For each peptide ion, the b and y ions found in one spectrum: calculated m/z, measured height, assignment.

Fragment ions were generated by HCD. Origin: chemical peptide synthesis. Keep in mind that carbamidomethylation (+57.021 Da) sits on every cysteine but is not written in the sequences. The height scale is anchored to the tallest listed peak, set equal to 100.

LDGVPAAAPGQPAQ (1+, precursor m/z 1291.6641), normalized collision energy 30
> 147.076 | 3 [y1]
> 218.114 | 3 [y2]
> 229.118 | 1 [b2]
> 286.140 | 4 [b3]
> 315.166 | 51 [y3]
> 385.208 | 3 [b4]
> 443.225 | 4 [y4]
> 482.261 | 9 [b5]
> 500.246 | 1 [y5]
> 553.298 | 2 [b6]
> 597.299 | 100 [y6]
> 624.335 | 4 [b7]
> 668.336 | 22 [y7]
> 695.372 | 13 [b8]
> 739.373 | 2 [y8]
> 792.425 | 1 [b9]
> 849.446 | 1 [b10]
> 907.463 | 16 [y10]
> 977.505 | 7 [b11]
> 1145.595 | 1 [b13]

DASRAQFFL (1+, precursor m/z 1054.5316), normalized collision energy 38
> 187.071 | 49 [b2]
> 274.103 | 36 [b3]
> 279.170 | 22 [y2]
> 430.204 | 68 [b4]
> 501.242 | 39 [b5]
> 629.300 | 20 [b6]
> 776.369 | 12 [b7]
> 868.468 | 7 [y7]
> 923.437 | 15 [b8]
> 939.505 | 100 [y8]

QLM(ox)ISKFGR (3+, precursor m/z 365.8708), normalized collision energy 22
> 175.119 | 5 [y1]
> 190.108 | 10 [y3 2+]
> 232.140 | 25 [y2]
> 242.150 | 3 [b2]
> 254.156 | 16 [y4 2+]
> 297.672 | 76 [y5 2+]
> 354.214 | 95 [y6 2+]
> 359.202 | 5 [b6 2+]
> 379.209 | 92 [y3]
> 389.185 | 2 [b3]
> 427.731 | 100 [y7 2+]
> 461.247 | 1 [b8 2+]
> 484.273 | 42 [y8 2+]
> 507.304 | 23 [y4]
> 594.336 | 31 [y5]
> 707.420 | 7 [y6]
> 717.396 | 1 [b6]

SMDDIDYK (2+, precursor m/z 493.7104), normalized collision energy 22
> 147.113 | 2 [y1]
> 219.080 | 21 [b2]
> 310.176 | 12 [y2]
> 334.107 | 5 [b3]
> 384.674 | 1 [y6 2+]
> 425.203 | 4 [y3]
> 449.134 | 3 [b4]
> 450.194 | 5 [y7 2+]
> 538.287 | 4 [y4]
> 562.218 | 1 [b5]
> 653.314 | 9 [y5]
> 677.245 | 2 [b6]
> 768.341 | 100 [y6]
> 840.308 | 1 [b7]
> 899.382 | 4 [y7]

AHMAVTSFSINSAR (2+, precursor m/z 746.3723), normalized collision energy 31
> 175.119 | 6 [y1]
> 209.103 | 100 [b2]
> 246.156 | 7 [y2]
> 333.188 | 1 [y3]
> 340.144 | 62 [b3]
> 411.181 | 34 [b4]
> 447.231 | 4 [y4]
> 510.249 | 21 [b5]
> 560.315 | 1 [y5]
> 611.297 | 4 [b6]
> 647.347 | 10 [y6]
> 698.329 | 1 [b7]
> 710.854 | 16 [y13 2+]
> 794.416 | 13 [y7]
> 845.397 | 1 [b8]
> 881.448 | 25 [y8]
> 932.429 | 1 [b9]
> 982.495 | 71 [y9]
> 1081.564 | 45 [y10]
> 1152.601 | 65 [y11]
> 1283.641 | 81 [y12]

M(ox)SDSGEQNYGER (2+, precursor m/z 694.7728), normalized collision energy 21
> 175.119 | 26 [y1]
> 235.075 | 79 [b2]
> 304.162 | 10 [y2]
> 350.102 | 52 [b3]
> 361.183 | 100 [y3]
> 437.134 | 49 [b4]
> 494.155 | 12 [b5]
> 524.246 | 53 [y4]
> 577.739 | 7 [y10 2+]
> 621.255 | 8 [y11 2+]
> 623.198 | 42 [b6]
> 638.289 | 64 [y5]
> 751.256 | 24 [b7]
> 766.348 | 77 [y6]
> 865.299 | 21 [b8]
> 895.390 | 42 [y7]
> 952.412 | 99 [y8]
> 1028.363 | 36 [b9]
> 1039.444 | 95 [y9]
> 1154.471 | 82 [y10]
> 1214.427 | 18 [b11]
> 1241.503 | 28 [y11]

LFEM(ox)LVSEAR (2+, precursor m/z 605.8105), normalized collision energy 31
> 175.119 | 12 [y1]
> 246.156 | 34 [y2]
> 261.160 | 47 [b2]
> 375.199 | 12 [y3]
> 390.202 | 14 [b3]
> 411.213 | 5 [y7 2+]
> 462.231 | 100 [y4]
> 475.734 | 6 [y8 2+]
> 537.238 | 15 [b4]
> 549.268 | 10 [y9 2+]
> 561.299 | 82 [y5]
> 650.322 | 5 [b5]
> 674.383 | 74 [y6]
> 821.419 | 49 [y7]
> 950.461 | 75 [y8]
> 1097.530 | 14 [y9]

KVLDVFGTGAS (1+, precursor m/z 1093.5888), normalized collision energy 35
> 177.087 | 3 [y2]
> 228.171 | 18 [b2]
> 234.108 | 4 [y3]
> 335.156 | 10 [y4]
> 341.255 | 53 [b3]
> 392.178 | 12 [y5]
> 456.282 | 98 [b4]
> 539.246 | 18 [y6]
> 555.350 | 100 [b5]
> 638.314 | 6 [y7]
> 702.419 | 50 [b6]
> 759.440 | 23 [b7]
> 860.488 | 24 [b8]
> 866.425 | 2 [y9]
> 917.509 | 14 [b9]
> 988.546 | 28 [b10]

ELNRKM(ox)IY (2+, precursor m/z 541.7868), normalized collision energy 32
> 182.081 | 39 [y1]
> 243.134 | 12 [b2]
> 295.165 | 44 [y2]
> 321.190 | 1 [b5 2+]
> 357.177 | 1 [b3]
> 394.708 | 59 [b6 2+]
> 420.723 | 13 [y6 2+]
> 451.250 | 54 [b7 2+]
> 477.266 | 28 [y7 2+]
> 513.278 | 16 [b4]
> 570.296 | 6 [y4]
> 641.373 | 100 [b5]
> 726.397 | 7 [y5]
> 788.408 | 37 [b6]
> 840.440 | 38 [y6]
> 901.492 | 5 [b7]
> 953.524 | 3 [y7]

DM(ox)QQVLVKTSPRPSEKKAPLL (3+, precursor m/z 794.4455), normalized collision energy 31
> 132.102 | 3 [y1]
> 245.186 | 17 [y2]
> 263.070 | 46 [b2]
> 342.239 | 100 [y3]
> 391.128 | 25 [b3]
> 413.276 | 26 [y4]
> 519.187 | 38 [b4]
> 541.371 | 6 [y5]
> 618.255 | 22 [b5]
> 618.377 | 5 [y11 2+]
> 661.893 | 9 [y12 2+]
> 700.372 | 4 [b12 2+]
> 712.417 | 31 [y13 2+]
> 731.339 | 9 [b6]
> 776.464 | 55 [y14 2+]
> 825.999 | 47 [y15 2+]
> 882.541 | 60 [y16 2+]
> 920.983 | 7 [b16 2+]
> 932.075 | 48 [y17 2+]
> 985.030 | 9 [b17 2+]
> 996.104 | 27 [y18 2+]
> 1020.549 | 15 [b18 2+]
> 1060.134 | 20 [y19 2+]

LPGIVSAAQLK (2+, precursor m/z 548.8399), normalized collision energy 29
> 147.113 | 6 [y1]
> 211.144 | 17 [b2]
> 260.197 | 3 [y2]
> 268.166 | 18 [b3]
> 381.250 | 9 [b4]
> 388.255 | 1 [y3]
> 459.293 | 2 [y4]
> 480.318 | 4 [b5]
> 492.298 | 100 [y10 2+]
> 617.362 | 17 [y6]
> 716.430 | 29 [y7]
> 829.514 | 3 [y8]
> 837.483 | 3 [b9]
> 886.536 | 22 [y9]
> 950.567 | 1 [b10]
> 983.588 | 5 [y10]

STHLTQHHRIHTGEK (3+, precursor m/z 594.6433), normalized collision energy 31
> 147.113 | 10 [y1]
> 189.087 | 5 [b2]
> 326.146 | 42 [b3]
> 333.177 | 8 [y3]
> 434.225 | 9 [y4]
> 439.230 | 7 [b4]
> 489.267 | 10 [y8 2+]
> 557.797 | 7 [y9 2+]
> 672.350 | 70 [y11 2+]
> 728.892 | 100 [y12 2+]
> 797.422 | 40 [y13 2+]
> 818.409 | 18 [b14 2+]

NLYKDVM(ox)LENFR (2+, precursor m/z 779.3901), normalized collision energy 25
> 175.119 | 3 [y1]
> 228.134 | 38 [b2]
> 391.198 | 43 [b3]
> 436.230 | 12 [y3]
> 565.273 | 5 [y4]
> 584.295 | 37 [y9 2+]
> 634.320 | 13 [b5]
> 665.827 | 100 [y10 2+]
> 678.357 | 4 [y5]
> 722.369 | 19 [y11 2+]
> 733.388 | 12 [b6]
> 825.392 | 15 [y6]
> 924.461 | 24 [y7]
> 1039.488 | 78 [y8]
> 1167.583 | 53 [y9]
> 1330.646 | 31 [y10]

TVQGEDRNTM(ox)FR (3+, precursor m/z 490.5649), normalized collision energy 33
> 175.119 | 8 [y1]
> 201.123 | 20 [b2]
> 322.187 | 4 [y2]
> 329.182 | 1 [b3]
> 420.711 | 9 [y6 2+]
> 469.223 | 2 [y3]
> 478.224 | 9 [y7 2+]
> 501.236 | 1 [b9 2+]
> 542.746 | 2 [y8 2+]
> 570.270 | 1 [y4]
> 571.256 | 39 [y9 2+]
> 635.286 | 100 [y10 2+]
> 684.313 | 2 [y5]
> 684.820 | 8 [y11 2+]